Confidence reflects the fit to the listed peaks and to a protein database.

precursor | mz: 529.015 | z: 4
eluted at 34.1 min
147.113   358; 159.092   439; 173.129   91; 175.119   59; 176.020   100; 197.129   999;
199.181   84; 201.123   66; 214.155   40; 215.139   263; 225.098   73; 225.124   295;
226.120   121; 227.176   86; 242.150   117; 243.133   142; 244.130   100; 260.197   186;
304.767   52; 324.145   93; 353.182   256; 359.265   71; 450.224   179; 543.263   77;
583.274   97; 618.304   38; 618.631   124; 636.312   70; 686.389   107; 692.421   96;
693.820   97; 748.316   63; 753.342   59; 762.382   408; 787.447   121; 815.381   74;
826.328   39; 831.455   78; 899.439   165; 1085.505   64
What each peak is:
y1	147.11
immonium W	159.09
int(LQ-CO)	214.16
a2	215.14
b2-H2O	225.12
int(LQ)	242.15
b2	243.13
int(DK)	244.13
y2	260.20
int(WH)	324.15
y6²⁺	353.18
y3	359.27
y8²⁺	450.22
y9²⁺	543.26
y11²⁺	636.31
y12²⁺	693.82
y7	762.38
y14²⁺	815.38
y8	899.44
y9	1085.51
Top candidate: ELQLDKDSVWHGC[Carbamidomethyl]GEVLK (prob. 0.99)
Theoretical neutral mass: 2112.0310 Da
Intensity explained: 58%
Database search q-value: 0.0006
Protein: Scm-like with four MBT domains protein 1 (SFMBT1, Q9UHJ3)
Location: 558-575
Neutral mass: 2112.031 Da
Order not shown by the fragments: E1-L2, Q3-L4, D5-K6, S8-V9, C13-E15

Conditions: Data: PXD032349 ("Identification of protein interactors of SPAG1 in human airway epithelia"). Sample origin: Homo sapiens. Enzyme used for proteolysis: trypsin. The mass spectrometer used was Q Exactive HF, with HCD as the fragmentation method.